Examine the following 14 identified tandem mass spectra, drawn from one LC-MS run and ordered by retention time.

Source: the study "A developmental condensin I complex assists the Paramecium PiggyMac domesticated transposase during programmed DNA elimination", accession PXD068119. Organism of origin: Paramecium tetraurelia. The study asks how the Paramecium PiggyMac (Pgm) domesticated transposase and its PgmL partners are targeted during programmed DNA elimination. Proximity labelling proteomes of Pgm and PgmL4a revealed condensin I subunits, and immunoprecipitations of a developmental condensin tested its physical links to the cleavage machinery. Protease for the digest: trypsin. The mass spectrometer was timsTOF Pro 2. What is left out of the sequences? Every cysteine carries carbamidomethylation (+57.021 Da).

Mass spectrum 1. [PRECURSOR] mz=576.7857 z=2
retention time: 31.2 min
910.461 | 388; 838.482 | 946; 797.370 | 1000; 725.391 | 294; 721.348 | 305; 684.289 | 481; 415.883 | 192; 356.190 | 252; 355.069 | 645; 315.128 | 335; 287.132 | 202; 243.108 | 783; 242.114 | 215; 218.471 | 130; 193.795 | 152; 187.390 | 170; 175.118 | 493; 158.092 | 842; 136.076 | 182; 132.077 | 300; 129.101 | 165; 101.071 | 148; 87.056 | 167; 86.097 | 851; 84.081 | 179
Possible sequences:
- NQIIDYSSGR, probability 0.90
What each peak is: 86.097: Imm-L/I | 87.056: a1+ | 101.071: Imm-Q | 136.076: Imm-Y | 158.092: y1-NH3+ | 175.118: y1+ | 243.108: b2+ | 356.190: b3+ | 684.289: y6+ | 797.370: y7+ | 910.461: y8+

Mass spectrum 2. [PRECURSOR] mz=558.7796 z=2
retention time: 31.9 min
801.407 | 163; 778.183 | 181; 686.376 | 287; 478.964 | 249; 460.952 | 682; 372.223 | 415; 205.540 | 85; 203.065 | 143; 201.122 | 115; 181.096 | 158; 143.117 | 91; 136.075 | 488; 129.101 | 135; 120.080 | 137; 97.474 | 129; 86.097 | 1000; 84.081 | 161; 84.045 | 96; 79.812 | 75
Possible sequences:
- SDLDSLNPQK, probability 0.90
What each peak is: 84.045: Imm-Q-NH3 | 84.081: Imm-K-NH3 | 86.097: Imm-L/I | 129.101: y1-H2O+ | 201.122: internal SL | 203.065: b2+ | 372.223: y3+ | 686.376: y6+ | 801.407: y7+

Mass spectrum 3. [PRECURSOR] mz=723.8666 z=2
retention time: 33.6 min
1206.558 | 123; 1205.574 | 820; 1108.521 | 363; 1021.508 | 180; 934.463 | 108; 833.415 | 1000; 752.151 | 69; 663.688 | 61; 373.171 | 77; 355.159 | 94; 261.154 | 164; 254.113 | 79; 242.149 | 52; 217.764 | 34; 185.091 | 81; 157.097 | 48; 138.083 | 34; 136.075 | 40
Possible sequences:
- AGLPSSTPCTTINK, probability 0.90
What each peak is: 157.097: internal PS-CO | 185.091: internal PS | 242.149: b3+ | 261.154: y2+ | 373.171: internal PSST | 833.415: y7+ | 934.463: y8+ | 1108.521: y10+ | 1205.574: y11+

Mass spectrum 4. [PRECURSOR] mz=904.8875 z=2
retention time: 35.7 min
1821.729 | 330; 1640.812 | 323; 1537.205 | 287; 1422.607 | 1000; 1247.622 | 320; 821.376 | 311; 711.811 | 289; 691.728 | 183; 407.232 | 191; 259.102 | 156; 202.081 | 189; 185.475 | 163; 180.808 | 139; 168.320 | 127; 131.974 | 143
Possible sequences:
- SNGQPCGWTGTQCIDK, probability 0.90
What each peak is: 202.081: b2+ | 259.102: b3+ | 711.811: y12++ | 821.376: y7+ | 1422.607: y12+

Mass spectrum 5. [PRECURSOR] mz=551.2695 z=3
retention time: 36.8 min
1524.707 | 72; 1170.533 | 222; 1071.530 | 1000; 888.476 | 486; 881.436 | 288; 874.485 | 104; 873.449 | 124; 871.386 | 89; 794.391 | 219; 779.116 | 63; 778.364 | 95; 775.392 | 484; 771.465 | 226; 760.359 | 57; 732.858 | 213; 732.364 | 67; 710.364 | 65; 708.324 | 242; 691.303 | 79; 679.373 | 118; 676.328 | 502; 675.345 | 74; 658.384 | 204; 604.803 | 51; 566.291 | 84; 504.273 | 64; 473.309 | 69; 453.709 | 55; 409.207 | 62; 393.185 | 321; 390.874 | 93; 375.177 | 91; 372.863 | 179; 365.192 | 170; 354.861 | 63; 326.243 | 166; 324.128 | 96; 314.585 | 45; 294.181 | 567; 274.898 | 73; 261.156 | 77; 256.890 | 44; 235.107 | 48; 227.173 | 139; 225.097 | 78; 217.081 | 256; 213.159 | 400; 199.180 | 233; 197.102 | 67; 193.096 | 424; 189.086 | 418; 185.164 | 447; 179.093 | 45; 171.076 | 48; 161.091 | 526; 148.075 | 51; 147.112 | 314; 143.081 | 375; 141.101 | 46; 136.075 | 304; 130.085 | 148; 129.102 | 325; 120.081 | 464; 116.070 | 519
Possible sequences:
- STPASHPTYTSLDFK, probability 0.99
What each peak is: 120.081: Imm-F | 129.102: y1-H2O+ | 130.085: y1-NH3+ | 136.075: Imm-Y | 147.112: y1+ | 161.091: a2+ | 171.076: b2-H2O+ | 189.086: b2+ | 294.181: y2+ | 393.185: internal PASH | 409.207: y3+ | 504.273: y4-H2O+ | 604.803: y10++ | 710.364: y6+ | 732.364: y13++ | 1071.530: y9+

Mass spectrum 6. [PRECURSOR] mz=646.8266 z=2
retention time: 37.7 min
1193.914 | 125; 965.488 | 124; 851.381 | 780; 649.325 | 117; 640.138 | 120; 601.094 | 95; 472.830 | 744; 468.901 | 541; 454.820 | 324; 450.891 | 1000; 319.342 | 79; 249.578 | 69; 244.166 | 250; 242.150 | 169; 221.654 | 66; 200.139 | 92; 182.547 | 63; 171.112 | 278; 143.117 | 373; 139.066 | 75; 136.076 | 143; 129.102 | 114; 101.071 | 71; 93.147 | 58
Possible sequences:
- GIASLSDYNQPK, probability 0.90
What each peak is: 101.071: Imm-Q | 129.102: y1-H2O+ | 136.076: Imm-Y | 143.117: a2+ | 171.112: b2+ | 242.150: b3+ | 244.166: y2+ | 649.325: y5+ | 851.381: y7+

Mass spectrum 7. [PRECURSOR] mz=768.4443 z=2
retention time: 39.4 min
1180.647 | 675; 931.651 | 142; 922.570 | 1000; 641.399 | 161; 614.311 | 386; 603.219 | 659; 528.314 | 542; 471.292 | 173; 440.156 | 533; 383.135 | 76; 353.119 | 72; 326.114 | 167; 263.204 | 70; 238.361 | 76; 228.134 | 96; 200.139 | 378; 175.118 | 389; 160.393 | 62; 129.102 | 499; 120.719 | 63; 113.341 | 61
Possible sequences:
- NLKEEPLAIGPVQK, probability 0.90
What each peak is: 129.102: y1-H2O+ | 200.139: a2+ | 228.134: b2+ | 471.292: y4+ | 528.314: y5+ | 614.311: b5+ | 641.399: y6+ | 922.570: y9+ | 1180.647: y11+

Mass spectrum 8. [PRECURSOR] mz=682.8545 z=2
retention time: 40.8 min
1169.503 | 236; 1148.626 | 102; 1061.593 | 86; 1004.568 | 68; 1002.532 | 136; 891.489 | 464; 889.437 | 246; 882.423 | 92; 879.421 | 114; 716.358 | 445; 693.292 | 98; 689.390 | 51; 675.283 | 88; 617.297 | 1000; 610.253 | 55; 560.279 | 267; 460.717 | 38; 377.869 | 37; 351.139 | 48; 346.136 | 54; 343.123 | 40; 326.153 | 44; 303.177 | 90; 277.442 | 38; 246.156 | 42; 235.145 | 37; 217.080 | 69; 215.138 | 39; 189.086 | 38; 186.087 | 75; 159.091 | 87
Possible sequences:
- SESGITTINSLSR, probability 0.90
What each peak is: 189.086: a2+ | 217.080: b2+ | 343.123: b4-H2O+ | 689.390: y6+ | 891.489: y8+ | 1004.568: y9+ | 1061.593: y10+ | 1148.626: y11+

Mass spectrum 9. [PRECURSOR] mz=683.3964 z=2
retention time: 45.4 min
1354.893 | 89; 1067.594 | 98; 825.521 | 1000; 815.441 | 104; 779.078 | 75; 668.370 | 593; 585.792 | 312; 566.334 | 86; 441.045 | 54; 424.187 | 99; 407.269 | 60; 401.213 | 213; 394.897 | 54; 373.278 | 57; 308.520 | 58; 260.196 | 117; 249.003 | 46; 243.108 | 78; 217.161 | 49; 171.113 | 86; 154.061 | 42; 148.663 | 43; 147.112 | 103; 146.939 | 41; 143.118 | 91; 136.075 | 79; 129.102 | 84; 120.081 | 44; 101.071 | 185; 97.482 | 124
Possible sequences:
- GLQNQPNQLLLK, probability 0.90
What each peak is: 101.071: Imm-Q | 129.102: y1-H2O+ | 143.118: a2+ | 147.112: y1+ | 171.113: b2+ | 260.196: y2+ | 373.278: y3+ | 825.521: y7+

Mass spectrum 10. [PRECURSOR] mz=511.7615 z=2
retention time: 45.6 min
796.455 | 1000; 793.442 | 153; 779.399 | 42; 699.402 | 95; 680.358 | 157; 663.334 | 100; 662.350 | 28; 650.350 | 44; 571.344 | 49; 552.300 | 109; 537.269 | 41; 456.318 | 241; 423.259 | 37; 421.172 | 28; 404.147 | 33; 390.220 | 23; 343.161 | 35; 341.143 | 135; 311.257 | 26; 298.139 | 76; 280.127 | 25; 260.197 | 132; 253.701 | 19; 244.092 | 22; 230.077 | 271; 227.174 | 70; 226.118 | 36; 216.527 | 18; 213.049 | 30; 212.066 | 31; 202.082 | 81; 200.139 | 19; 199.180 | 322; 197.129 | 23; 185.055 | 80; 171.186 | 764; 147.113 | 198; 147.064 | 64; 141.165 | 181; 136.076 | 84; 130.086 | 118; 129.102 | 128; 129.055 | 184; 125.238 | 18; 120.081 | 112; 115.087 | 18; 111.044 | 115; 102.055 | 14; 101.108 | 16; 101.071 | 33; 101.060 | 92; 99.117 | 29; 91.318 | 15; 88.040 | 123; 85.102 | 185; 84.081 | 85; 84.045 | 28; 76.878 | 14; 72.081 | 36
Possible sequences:
- DNIQEYLK, probability 0.99
What each peak is: 84.045: Imm-E-H2O | 84.081: Imm-K-NH3 | 88.040: a1+ | 101.071: Imm-Q | 101.108: Imm-K | 102.055: Imm-E | 129.102: y1-H2O+ | 130.086: y1-NH3+ | 136.076: Imm-Y | 147.113: y1+ | 202.082: a2+ | 212.066: b2-H2O+ | 213.049: b2-NH3+ | 230.077: b2+ | 260.197: y2+ | 343.161: b3+ | 421.172: internal QEY | 423.259: y3+ | 552.300: y4+ | 662.350: y5-H2O+ | 663.334: y5-NH3+ | 680.358: y5+ | 793.442: y6+

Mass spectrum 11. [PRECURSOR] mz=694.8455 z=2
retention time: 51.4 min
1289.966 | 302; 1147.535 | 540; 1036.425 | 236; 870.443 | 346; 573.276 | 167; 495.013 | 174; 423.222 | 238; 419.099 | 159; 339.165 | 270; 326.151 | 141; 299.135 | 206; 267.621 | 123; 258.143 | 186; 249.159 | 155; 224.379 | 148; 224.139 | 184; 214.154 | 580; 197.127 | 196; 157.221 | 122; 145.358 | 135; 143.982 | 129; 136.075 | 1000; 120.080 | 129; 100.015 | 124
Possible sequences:
- QLNYGYVQFEK, probability 0.90
What each peak is: 120.080: Imm-F | 136.075: Imm-Y | 214.154: a2+ | 224.139: b2-H2O+ | 258.143: y2-H2O+ | 339.165: b3-NH3+ | 423.222: y3+ | 870.443: y7+ | 1147.535: y9+

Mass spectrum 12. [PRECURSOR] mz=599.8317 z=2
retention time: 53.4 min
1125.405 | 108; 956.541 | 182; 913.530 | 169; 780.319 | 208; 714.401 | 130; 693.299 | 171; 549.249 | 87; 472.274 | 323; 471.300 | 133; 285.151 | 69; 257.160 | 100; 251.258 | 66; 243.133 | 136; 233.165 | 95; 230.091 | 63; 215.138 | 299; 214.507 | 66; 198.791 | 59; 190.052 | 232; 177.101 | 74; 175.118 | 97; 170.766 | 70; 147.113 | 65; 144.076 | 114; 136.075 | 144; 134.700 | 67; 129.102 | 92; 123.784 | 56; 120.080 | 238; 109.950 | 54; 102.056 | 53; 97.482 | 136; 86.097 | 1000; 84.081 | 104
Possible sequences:
- IEEIELPVEK, probability 0.90
What each peak is: 84.081: Imm-K-NH3 | 86.097: Imm-L/I | 102.056: Imm-E | 129.102: y1-H2O+ | 147.113: y1+ | 215.138: a2+ | 243.133: b2+ | 472.274: y4+ | 714.401: y6+ | 956.541: y8+

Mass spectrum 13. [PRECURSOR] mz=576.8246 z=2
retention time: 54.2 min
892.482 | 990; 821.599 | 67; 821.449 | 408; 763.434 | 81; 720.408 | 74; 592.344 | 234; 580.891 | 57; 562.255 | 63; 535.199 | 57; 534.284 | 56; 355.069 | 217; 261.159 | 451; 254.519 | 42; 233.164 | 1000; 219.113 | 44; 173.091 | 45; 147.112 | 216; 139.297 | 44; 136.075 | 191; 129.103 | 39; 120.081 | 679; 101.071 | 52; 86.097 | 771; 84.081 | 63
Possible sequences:
- LFATQFGGAIK, probability 0.99
What each peak is: 84.081: Imm-K-NH3 | 86.097: Imm-L/I | 101.071: Imm-Q | 120.081: Imm-F | 129.103: y1-H2O+ | 147.112: y1+ | 173.091: internal AT | 219.113: internal FA | 233.164: a2+ | 261.159: b2+ | 592.344: y6+ | 720.408: y7+ | 821.449: y8+ | 892.482: y9+

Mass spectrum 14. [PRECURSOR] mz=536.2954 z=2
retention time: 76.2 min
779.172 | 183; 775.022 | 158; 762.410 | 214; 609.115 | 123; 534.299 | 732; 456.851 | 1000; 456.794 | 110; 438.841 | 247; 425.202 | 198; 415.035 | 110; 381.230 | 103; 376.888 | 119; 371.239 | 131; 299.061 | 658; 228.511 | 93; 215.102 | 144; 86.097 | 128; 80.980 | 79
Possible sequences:
- [Gln->pyro-Glu]-QVVDIYVPR, probability 0.99
What each peak is: 86.097: Imm-L/I | 371.239: y3+ | 425.202: b4+ | 534.299: y4+ | 762.410: y6+